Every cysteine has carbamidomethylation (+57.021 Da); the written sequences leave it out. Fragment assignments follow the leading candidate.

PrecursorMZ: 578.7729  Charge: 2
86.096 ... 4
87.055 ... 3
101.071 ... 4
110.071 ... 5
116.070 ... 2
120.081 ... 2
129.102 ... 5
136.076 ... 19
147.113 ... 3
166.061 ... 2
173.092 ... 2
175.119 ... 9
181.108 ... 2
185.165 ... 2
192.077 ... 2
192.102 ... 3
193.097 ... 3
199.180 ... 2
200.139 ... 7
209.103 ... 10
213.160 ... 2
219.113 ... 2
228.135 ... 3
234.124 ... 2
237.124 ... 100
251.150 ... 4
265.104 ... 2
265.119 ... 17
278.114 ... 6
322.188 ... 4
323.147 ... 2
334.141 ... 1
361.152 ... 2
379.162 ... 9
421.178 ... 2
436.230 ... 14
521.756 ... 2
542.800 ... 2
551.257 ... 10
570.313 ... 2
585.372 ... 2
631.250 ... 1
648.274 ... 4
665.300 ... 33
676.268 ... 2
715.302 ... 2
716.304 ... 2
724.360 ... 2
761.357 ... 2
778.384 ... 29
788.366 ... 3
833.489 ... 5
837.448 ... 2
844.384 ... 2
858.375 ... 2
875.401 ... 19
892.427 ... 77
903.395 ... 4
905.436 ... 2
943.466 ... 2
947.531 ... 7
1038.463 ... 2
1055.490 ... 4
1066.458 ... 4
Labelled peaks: y1 (175.119), y2 (322.188), y3 (436.230), y4 (551.257), y5 (665.300), y6 (778.384), y7 (892.427), y8 (1055.490), b2 (265.119), b3 (379.162), y5-NH3 (648.274), y6-NH3 (761.357), y7-NH3 (875.401), y8-NH3 (1038.463), b3-H2O (361.152), a2 (237.124), internal-NL-CO (200.139), internal-NL (228.135), internal-YN (278.114), imm L/I (86.096), imm N (87.055), imm F (120.081), imm Y (136.076)
Peptide candidates:
1. TYNLNDNFR | 0.99
Calculated mass: 1155.5309 Da | Explained intensity: 77% | Bonds covered: 8 of 8 | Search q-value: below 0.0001

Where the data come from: Species: Prevotella intermedia ATCC 25611 = DSM 20706. Proteolytic enzyme: trypsin. Measured on Orbitrap Fusion Lumos.